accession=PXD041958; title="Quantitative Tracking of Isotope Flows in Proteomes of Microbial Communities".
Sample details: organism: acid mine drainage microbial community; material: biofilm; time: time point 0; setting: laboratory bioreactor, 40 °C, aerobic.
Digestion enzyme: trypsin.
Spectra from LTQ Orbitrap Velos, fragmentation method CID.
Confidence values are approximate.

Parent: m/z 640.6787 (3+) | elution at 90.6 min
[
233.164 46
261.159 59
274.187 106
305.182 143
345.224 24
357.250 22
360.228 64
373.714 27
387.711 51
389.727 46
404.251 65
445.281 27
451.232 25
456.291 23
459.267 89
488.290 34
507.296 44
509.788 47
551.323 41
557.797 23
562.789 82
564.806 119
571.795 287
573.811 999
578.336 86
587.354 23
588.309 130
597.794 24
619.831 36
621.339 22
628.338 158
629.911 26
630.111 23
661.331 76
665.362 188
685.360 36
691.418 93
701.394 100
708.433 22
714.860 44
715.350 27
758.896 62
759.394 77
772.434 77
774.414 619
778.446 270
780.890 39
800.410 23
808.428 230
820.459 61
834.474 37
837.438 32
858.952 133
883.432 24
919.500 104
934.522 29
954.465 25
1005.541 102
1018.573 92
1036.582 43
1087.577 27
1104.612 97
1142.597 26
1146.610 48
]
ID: KFQEAGIPDGVLNFVTGK, probability 0.99
Molecular formula: C88H138N22O26 | Precursor error: -0.5 ppm
Peak assignments: [(573.811, "y11^2"), (774.414, "b7"), (571.795, "b11^2"), (778.446, "y7"), (808.428, "b15^2"), (665.362, "y6"), (628.338, "b12^2"), (305.182, "y3"), (858.952, "b16^2"), (564.806, "y11-H2O^2"), (562.789, "b11-H2O^2"), (759.394, "b14^2 M+1"), (661.331, "b6"), (404.251, "y4"), (758.896, "b14^2"), (387.711, "b7^2"), (1146.610, "y11"), (389.727, "y7^2"), (551.323, "y5"), (619.831, "b12-NH3^2"), (685.360, "b13^2")]